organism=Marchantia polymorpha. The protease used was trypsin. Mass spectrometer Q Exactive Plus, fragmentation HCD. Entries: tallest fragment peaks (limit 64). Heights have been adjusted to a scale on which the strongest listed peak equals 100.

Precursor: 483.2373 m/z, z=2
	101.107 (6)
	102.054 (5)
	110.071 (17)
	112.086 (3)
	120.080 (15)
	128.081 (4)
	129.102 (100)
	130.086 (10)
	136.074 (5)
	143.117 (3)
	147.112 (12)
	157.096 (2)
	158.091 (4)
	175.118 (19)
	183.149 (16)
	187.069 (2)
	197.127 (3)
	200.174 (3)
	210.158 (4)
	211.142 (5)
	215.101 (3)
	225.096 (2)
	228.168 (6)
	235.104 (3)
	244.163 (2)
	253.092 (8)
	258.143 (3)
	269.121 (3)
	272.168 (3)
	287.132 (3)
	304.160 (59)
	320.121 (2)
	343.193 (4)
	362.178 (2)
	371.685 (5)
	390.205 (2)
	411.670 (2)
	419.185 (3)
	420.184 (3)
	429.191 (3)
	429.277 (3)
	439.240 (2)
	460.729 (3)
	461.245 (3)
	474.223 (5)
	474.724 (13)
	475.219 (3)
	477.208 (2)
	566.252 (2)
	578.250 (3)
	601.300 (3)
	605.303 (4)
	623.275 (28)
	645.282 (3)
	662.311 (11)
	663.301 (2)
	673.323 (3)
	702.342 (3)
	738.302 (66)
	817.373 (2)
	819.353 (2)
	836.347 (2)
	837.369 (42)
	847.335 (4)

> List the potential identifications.
KVDGFDER, 99%

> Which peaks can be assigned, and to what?
a1 = 101.107; Imm-E = 102.054; Imm-R-NH3 = 112.086; Imm-F = 120.080; y1-NH3 = 158.091; y1 = 175.118; a2 = 200.174; b2-H2O = 210.158; b2-NH3 = 211.142; VD internal = 215.101; b2 = 228.168; y2-NH3 = 287.132; y2 = 304.160; DGF internal = 320.121; b3 = 343.193; y3 = 419.185; prec-H2O^2 = 474.223; prec-NH3^2 = 474.724; y4 = 566.252; y5 = 623.275; b6-NH3 = 645.282; b6 = 662.311; y6 = 738.302; y7-H2O = 819.353; y7 = 837.369